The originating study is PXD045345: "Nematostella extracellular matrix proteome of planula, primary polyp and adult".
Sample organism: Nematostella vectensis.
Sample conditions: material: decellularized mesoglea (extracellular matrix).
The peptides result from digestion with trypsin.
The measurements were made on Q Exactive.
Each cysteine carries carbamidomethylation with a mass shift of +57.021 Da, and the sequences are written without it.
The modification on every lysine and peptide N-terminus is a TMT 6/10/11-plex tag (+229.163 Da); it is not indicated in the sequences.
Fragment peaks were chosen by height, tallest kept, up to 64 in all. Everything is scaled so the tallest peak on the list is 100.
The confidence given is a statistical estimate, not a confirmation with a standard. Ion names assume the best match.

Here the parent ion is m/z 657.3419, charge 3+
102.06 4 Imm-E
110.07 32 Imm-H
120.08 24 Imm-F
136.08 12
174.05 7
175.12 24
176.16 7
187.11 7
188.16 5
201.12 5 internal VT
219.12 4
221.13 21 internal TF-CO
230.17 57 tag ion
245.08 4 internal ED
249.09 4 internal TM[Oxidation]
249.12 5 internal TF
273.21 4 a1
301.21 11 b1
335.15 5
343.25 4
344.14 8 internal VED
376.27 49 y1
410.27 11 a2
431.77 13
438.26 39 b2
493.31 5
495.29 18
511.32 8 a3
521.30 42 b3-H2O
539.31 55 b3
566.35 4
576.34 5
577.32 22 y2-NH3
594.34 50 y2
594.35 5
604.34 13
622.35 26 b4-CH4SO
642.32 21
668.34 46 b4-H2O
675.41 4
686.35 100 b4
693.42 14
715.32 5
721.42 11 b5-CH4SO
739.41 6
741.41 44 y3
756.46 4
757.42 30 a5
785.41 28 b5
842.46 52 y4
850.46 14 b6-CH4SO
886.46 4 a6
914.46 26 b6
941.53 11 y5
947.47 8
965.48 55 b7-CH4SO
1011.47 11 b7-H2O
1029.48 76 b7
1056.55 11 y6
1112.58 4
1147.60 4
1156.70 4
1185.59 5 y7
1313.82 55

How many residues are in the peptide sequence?
12 residues long.

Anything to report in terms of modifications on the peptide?
Yes, the peptide has oxidation on M4 and dioxidation on W11.

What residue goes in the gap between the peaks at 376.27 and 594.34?
Delta = 218.07; match: tryptophan (W) with dioxidation (residue mass 218.07).

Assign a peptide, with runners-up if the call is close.
AHTM[Oxidation]VEDVTFW[Dioxidation]K, 90%

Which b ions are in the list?
b1, b2, b3, b4, b5, b6 and b7.